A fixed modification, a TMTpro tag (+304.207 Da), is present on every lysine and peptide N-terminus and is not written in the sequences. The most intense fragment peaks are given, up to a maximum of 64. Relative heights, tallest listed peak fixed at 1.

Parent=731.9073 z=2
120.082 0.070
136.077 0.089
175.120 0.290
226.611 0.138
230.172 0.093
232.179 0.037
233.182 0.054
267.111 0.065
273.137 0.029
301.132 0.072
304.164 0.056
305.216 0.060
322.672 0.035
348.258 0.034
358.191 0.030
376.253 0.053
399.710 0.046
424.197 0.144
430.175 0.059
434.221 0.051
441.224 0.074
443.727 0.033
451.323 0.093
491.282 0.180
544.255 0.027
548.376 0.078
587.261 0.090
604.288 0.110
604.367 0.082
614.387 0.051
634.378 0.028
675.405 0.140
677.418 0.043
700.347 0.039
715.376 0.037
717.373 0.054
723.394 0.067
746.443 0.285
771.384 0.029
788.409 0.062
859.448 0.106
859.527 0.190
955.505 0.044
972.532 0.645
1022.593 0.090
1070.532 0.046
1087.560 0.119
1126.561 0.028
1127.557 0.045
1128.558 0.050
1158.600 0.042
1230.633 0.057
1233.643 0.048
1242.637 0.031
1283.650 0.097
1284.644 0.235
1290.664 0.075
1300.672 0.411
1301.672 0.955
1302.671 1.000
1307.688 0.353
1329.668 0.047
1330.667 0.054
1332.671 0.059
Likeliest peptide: ADLAAIYHER
Posterior probability: 0.99
Modified residues: only the fixed ones
Molecular formula: C59[13C]7H104N16[15N]2O19
Calculated mass: 1461.7901 Da
Precursor mass error: +6.8 ppm
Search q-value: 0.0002
Protein match: Glycerophosphocholine cholinephosphodiesterase ENPP6 (Enpp6, Q8BGN3)
Location: 182-191
Measured neutral mass: 1461.800 Da
Assignments:
120.082 0.070 [unknown]
136.077 0.089 [immonium Y]
175.120 0.290 [y1]
226.611 0.138 [unknown]
230.172 0.093 [unknown]
232.179 0.037 [unknown]
233.182 0.054 [unknown]
267.111 0.065 [unknown]
273.137 0.029 [unknown]
301.132 0.072 [unknown]
304.164 0.056 [y2]
305.216 0.060 [intact tag]
322.672 0.035 [unknown]
348.258 0.034 [a1]
358.191 0.030 [unknown]
376.253 0.053 [b1]
399.710 0.046 [unknown]
424.197 0.144 [y3-NH3]
430.175 0.059 [int YHE]
434.221 0.051 [unknown]
441.224 0.074 [y3]
443.727 0.033 [unknown]
451.323 0.093 [unknown]
491.282 0.180 [b2]
544.255 0.027 [unknown]
548.376 0.078 [unknown]
587.261 0.090 [y4-NH3]
604.288 0.110 [y4]
604.367 0.082 [b3]
614.387 0.051 [unknown]
634.378 0.028 [unknown]
675.405 0.140 [b4]
677.418 0.043 [unknown]
700.347 0.039 [y5-NH3]
715.376 0.037 [unknown]
717.373 0.054 [y5]
723.394 0.067 [p-NH3++]
746.443 0.285 [b5]
771.384 0.029 [y6-NH3]
788.409 0.062 [y6]
859.448 0.106 [y7]
859.527 0.190 [b6]
955.505 0.044 [y8-NH3]
972.532 0.645 [y8]
1022.593 0.090 [b7]
1070.532 0.046 [y9-NH3]
1087.560 0.119 [y9]
1126.561 0.028 [unknown]
1127.557 0.045 [unknown]
1128.558 0.050 [unknown]
1158.600 0.042 [unknown]
1230.633 0.057 [unknown]
1233.643 0.048 [unknown]
1242.637 0.031 [unknown]
1283.650 0.097 [unknown]
1284.644 0.235 [unknown]
1290.664 0.075 [unknown]
1300.672 0.411 [unknown]
1301.672 0.955 [unknown]
1302.671 1.000 [unknown]
1307.688 0.353 [unknown]
1329.668 0.047 [unknown]
1330.667 0.054 [unknown]
1332.671 0.059 [unknown]

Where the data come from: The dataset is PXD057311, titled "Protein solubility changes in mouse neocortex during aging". Sampled organism(s): Mus musculus. The sample: run type: fraction series; material: neocortex; fraction: basic pH fraction 64. The peptides result from digestion with trypsin. Acquisition: HCD on Orbitrap Exploris 480.